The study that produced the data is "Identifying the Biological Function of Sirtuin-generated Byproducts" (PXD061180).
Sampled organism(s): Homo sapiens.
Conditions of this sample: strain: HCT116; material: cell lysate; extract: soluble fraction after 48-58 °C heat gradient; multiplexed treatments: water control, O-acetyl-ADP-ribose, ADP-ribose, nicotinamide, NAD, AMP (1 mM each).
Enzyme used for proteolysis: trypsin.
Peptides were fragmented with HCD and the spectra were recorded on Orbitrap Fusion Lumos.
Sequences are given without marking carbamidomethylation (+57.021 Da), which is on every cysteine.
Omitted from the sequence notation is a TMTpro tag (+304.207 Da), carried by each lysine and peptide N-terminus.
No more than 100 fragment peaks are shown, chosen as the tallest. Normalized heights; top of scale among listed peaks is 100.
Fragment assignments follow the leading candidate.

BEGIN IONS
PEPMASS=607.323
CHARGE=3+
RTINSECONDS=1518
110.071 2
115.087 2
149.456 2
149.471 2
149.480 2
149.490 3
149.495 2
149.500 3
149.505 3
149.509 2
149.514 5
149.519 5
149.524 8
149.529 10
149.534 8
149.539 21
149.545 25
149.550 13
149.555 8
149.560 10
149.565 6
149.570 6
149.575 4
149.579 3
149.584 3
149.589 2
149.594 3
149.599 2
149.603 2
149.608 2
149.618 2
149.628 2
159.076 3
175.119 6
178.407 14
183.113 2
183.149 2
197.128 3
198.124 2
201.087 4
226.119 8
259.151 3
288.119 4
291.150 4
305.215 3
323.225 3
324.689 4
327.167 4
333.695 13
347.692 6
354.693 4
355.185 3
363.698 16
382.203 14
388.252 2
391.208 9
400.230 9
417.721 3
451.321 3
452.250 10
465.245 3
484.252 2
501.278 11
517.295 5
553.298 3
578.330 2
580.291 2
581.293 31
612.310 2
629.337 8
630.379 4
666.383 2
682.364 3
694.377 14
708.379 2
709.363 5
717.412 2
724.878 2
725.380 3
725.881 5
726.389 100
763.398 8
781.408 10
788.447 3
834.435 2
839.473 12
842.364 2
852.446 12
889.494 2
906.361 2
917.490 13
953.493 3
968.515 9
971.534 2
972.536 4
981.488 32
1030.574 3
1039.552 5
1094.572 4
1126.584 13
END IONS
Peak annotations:
159.076: int(SA)
175.119: y1
198.124: int(PQ-28)
201.087: int(AE)
226.119: int(PQ)
288.119: int(SAE)
305.215: tag ion
327.167: int(PQT)
354.693: y6-18^2
355.185: y6-17^2
363.698: y6^2
400.230: y3
452.250: b1
484.252: y4-17
501.278: y4
517.295: b2-64
553.298: a2
581.293: b2
612.310: y5-17
629.337: y5
630.379: b3-64
666.383: a3
694.377: b3
708.379: y6-18
709.363: y6-17
717.412: b4-64
726.389: y6
763.398: b4-18
781.408: b4
788.447: b5-64
834.435: b5-18
839.473: y7
852.446: b5
917.490: b6-64
953.493: a6
968.515: y8
981.488: b6
1030.574: b7-64
1039.552: y9
1094.572: b7
1126.584: y10
Top hit: M[+15.9949]EISAELPQTPQR
Certainty: very strong
Modified residues: oxidation on M1 | Calculated mass: 1818.9470 Da | Cleavages seen: 11 of 12 | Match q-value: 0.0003 | Protein: E3 ubiquitin-protein ligase UBR1 (UBR1, Q8IWV7)